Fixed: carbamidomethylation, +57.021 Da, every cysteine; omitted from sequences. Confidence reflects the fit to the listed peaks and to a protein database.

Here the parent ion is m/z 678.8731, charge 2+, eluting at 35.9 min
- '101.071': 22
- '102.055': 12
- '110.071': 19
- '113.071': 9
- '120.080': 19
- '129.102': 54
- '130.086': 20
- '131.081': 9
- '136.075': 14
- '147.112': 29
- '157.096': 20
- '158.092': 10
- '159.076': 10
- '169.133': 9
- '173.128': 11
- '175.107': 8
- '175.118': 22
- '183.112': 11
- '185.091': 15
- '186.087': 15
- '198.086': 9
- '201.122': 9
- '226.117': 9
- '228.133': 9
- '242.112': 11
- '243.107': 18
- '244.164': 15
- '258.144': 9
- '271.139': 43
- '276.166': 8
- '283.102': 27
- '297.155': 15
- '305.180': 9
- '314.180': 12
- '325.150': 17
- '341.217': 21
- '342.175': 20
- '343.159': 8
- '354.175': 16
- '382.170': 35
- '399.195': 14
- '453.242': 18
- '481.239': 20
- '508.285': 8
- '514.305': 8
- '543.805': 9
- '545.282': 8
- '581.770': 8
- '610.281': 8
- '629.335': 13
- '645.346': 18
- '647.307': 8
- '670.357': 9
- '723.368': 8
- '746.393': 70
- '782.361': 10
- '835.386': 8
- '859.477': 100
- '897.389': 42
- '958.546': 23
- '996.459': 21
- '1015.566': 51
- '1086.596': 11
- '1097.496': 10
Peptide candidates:
* VGNAGVITMNRPK (99%)
Modifications: none
Theoretical neutral mass: 1355.7344 Da
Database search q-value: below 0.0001
Species: Sparus aurata
Measured neutral mass: 1355.732 Da
Residues whose order the peaks leave open: N10-R11
Peak annotations:
- '101.071': 22 <?>
- '102.055': 12 <?>
- '110.071': 19 <?>
- '113.071': 9 <?>
- '120.080': 19 <?>
- '129.102': 54 <a2>
- '130.086': 20 <y1-NH3>
- '131.081': 9 <?>
- '136.075': 14 <?>
- '147.112': 29 <y1>
- '157.096': 20 <b2>
- '158.092': 10 <int(NA-CO)>
- '159.076': 10 <?>
- '169.133': 9 <?>
- '173.128': 11 <?>
- '175.107': 8 <?>
- '175.118': 22 <?>
- '183.112': 11 <?>
- '185.091': 15 <?>
- '186.087': 15 <int(NA)>
- '198.086': 9 <?>
- '201.122': 9 <?>
- '226.117': 9 <?>
- '228.133': 9 <int(AGV)>
- '242.112': 11 <?>
- '243.107': 18 <int(GNA)>
- '244.164': 15 <y2>
- '258.144': 9 <?>
- '271.139': 43 <b3>
- '276.166': 8 <?>
- '283.102': 27 <?>
- '297.155': 15 <?>
- '305.180': 9 <?>
- '314.180': 12 <a4>
- '325.150': 17 <b4-NH3>
- '341.217': 21 <int(AGVI)>
- '342.175': 20 <b4>
- '343.159': 8 <?>
- '354.175': 16 <?>
- '382.170': 35 <b5-NH3>
- '399.195': 14 <b5>
- '453.242': 18 <?>
- '481.239': 20 <b6-NH3>
- '508.285': 8 <y9 2+>
- '514.305': 8 <y4>
- '543.805': 9 <y10 2+>
- '545.282': 8 <?>
- '581.770': 8 <?>
- '610.281': 8 <?>
- '629.335': 13 <y12 2+>
- '645.346': 18 <y5>
- '647.307': 8 <?>
- '670.357': 9 <p-NH3 2+>
- '723.368': 8 <?>
- '746.393': 70 <y6>
- '782.361': 10 <?>
- '835.386': 8 <?>
- '859.477': 100 <y7>
- '897.389': 42 <?>
- '958.546': 23 <y8>
- '996.459': 21 <?>
- '1015.566': 51 <y9>
- '1086.596': 11 <y10>
- '1097.496': 10 <?>

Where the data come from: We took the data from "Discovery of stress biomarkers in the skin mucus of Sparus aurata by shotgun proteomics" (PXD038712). This sample is of Sparus aurata origin. Experimental condition: material: skin mucus; treatment: hypoxia. The sample was digested using trypsin. Instrument | Q Exactive.